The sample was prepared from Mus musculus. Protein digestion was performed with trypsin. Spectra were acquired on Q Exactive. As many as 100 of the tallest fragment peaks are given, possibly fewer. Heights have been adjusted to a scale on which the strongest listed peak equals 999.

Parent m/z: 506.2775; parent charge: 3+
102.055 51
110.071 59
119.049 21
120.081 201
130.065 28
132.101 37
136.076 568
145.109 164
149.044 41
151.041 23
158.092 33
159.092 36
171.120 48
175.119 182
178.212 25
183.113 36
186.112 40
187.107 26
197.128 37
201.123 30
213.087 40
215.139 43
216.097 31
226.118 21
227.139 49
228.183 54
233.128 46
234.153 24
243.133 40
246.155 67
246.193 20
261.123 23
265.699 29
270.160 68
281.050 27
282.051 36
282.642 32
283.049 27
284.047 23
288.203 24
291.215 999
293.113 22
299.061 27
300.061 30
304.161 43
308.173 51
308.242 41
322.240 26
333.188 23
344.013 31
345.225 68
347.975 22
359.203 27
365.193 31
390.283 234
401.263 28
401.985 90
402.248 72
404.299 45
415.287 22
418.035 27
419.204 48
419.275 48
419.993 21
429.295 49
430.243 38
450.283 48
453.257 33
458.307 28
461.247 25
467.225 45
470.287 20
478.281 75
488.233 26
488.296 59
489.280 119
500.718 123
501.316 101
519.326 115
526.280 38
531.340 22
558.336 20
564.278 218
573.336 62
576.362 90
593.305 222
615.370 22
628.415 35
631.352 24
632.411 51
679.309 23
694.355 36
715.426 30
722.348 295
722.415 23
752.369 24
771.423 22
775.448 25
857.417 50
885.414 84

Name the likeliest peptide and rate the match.
[+144.1021]-YGIDEYLEVK[+144.1021]
P(correct): 99%
Next best: nothing close

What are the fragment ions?
y1: 291.215
immonium Y: 136.076
b5: 722.348
y2: 390.283
b4: 593.305
tag ion: 145.109
y3: 519.326
y3-H2O: 501.316
b6: 885.414
b3: 478.281
y4: 632.411
b1: 308.173
immonium E: 102.055
a6: 857.417
a3: 450.283
int. LE-CO: 215.139
int. LE: 243.133
a5: 694.355
b2: 365.193
int. EY: 293.113

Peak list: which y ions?
y1, y2, y3 and y4.

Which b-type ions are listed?
b1, b2, b3, b4, b5 and b6.

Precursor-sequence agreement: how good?
Against the calculated m/z of 506.2761, the error is +2.8 ppm.